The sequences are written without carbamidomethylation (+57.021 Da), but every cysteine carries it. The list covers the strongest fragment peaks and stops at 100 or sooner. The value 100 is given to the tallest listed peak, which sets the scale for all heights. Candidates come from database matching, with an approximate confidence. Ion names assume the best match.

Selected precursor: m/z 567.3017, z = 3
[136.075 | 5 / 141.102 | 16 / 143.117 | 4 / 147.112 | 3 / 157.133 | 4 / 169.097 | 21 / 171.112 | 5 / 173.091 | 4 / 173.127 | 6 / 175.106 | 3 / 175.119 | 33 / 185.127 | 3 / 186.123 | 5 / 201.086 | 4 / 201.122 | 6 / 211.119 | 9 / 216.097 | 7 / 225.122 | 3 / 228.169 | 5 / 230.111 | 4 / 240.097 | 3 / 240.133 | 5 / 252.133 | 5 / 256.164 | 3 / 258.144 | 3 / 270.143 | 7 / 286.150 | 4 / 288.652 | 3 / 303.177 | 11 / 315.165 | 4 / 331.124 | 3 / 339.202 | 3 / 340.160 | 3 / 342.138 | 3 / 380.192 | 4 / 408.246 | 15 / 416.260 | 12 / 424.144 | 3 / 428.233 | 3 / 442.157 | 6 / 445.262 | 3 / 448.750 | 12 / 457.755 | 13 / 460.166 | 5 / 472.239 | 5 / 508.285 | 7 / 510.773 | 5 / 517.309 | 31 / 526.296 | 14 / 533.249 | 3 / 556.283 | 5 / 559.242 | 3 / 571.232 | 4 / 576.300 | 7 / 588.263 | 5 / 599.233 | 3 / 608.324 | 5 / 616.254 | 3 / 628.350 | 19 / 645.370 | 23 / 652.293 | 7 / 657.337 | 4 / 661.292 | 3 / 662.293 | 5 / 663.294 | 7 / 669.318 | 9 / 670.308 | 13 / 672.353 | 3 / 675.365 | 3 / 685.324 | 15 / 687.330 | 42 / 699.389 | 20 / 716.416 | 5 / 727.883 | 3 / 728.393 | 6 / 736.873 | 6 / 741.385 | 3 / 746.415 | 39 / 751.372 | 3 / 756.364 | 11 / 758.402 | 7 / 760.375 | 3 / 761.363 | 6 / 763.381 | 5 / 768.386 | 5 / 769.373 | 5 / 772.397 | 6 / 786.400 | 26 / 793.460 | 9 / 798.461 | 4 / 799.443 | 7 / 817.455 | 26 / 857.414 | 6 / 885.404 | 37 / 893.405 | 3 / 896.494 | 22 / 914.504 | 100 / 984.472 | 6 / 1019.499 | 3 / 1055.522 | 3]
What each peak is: 175.119 y1 +R; 303.177 y2 +Q; 416.260 y3 +L; 517.309 y4 +T; 645.370 y5 +Q; 746.415 y6 +T; 817.455 y7 +A; 914.504 y8 +P; 457.755 y8++; 672.353 y12++; 736.873 y13++ +E; 228.169 b2 +VK; 472.239 b4 +ED; 687.330 b6 +SQ; 786.400 b7 +V; 1055.522 b10 +PAT; 286.150 y2-NH3; 628.350 y5-NH3; 799.443 y7-H2O; 896.494 y8-H2O; 448.750 y8-H2O++; 339.202 b3-H2O; 669.318 b6-H2O; 670.308 b6-NH3; 768.386 b7-H2O; 769.373 b7-NH3; 758.402 a7; 141.102 int(PA-CO); 169.097 int(PA); 173.091 int(AT); 216.097 int(SQ); 230.111 int(TQ); 240.133 int(KE-H2O); 252.133 int(PAT-H2O); 258.144 int(KE); 270.143 int(PAT); 315.165 int(SQV); 331.124 int(DSQ); 460.166 int(EDSQ)
Rank 1: VKEDSQVPATQTLQR (99%)
Precursor mass error: -4.0 ppm
Intensity explained: 62%
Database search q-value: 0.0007
Protein: A-kinase anchor protein 12 (Akap12, Q9WTQ5)
Position in protein: 1029-1043
Taxon: Mus musculus
Measured neutral mass: 1698.883 Da

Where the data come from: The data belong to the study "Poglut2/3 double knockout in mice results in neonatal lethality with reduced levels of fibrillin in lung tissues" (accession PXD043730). Sample origin: Mus musculus. The study tests how loss of POGLUT2/3-mediated O-glucosylation affects fibrillins and other extracellular matrix proteins in mice. Primary fibroblasts from Poglut2/3 double knockout and wild-type mice were cultured, and conditioned medium and deposited extracellular matrix were analysed by glycoproteomics and label-free proteomics. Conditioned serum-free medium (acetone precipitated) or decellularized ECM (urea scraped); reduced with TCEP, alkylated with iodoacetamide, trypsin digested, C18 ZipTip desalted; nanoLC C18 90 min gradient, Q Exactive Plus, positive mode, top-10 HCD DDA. The proteins had been digested by trypsin. Ions fragmented via HCD.